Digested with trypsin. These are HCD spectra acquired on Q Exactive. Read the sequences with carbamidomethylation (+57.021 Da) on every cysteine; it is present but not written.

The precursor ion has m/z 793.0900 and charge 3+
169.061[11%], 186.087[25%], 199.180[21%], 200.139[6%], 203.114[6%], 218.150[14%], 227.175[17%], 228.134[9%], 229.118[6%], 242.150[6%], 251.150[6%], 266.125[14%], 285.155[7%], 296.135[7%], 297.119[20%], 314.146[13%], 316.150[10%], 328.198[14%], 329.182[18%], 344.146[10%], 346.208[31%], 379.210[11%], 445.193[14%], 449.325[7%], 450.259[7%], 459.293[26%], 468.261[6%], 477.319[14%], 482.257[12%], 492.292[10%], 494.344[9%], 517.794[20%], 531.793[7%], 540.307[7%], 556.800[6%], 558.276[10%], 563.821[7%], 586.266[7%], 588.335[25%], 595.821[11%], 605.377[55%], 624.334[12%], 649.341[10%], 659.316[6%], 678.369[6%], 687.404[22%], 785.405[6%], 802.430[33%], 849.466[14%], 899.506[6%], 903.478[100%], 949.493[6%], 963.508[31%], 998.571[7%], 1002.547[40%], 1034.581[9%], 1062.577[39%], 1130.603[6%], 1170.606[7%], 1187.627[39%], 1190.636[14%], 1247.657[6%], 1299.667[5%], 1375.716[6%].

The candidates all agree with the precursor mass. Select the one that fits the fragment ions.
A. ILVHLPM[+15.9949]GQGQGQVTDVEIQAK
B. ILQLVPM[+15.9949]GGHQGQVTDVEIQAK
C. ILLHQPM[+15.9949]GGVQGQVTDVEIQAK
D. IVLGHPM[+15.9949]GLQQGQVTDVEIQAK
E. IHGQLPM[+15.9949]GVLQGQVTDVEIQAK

Final answer: C, ILLHQPM[+15.9949]GGVQGQVTDVEIQAK. Looking at matched b and y ions, we get 18 for A, 18 for B, 23 for C, 17 for D and 19 for E.

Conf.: very strong
Peak labels:
218.150,y2
346.208,y3
459.293,y4
588.335,y5
687.404,y6
802.430,y7
903.478,y8
1002.547,y9
1130.603,y10
1187.627,y11
227.175,b2
477.319,b4
605.377,b5
849.466,b7
963.508,b9
482.257,b9 2+
1062.577,b10
531.793,b10 2+
1190.636,b11
595.821,b11 2+
1247.657,b12
624.334,b12 2+
1375.716,b13
200.139,y2-H2O
328.198,y3-H2O
329.182,y3-NH3
785.405,y7-NH3
556.800,y10-H2O 2+
1170.606,y11-NH3
649.341,y12-H2O 2+
899.506,b9-CH4SO
998.571,b10-CH4SO
199.180,a2
449.325,a4
1034.581,a10
186.087,internal-QG
228.134,internal-VQ
229.118,internal-VE
242.150,internal-IQ
251.150,internal-LH
266.125,internal-HQ
285.155,internal-GVQ
314.146,internal-QGQ
316.150,internal-VTD
344.146,internal-DVE
379.210,internal-LHQ
445.193,internal-TDVE
492.292,internal-LLHQ
586.266,internal-PM[+15.9949]GGVQ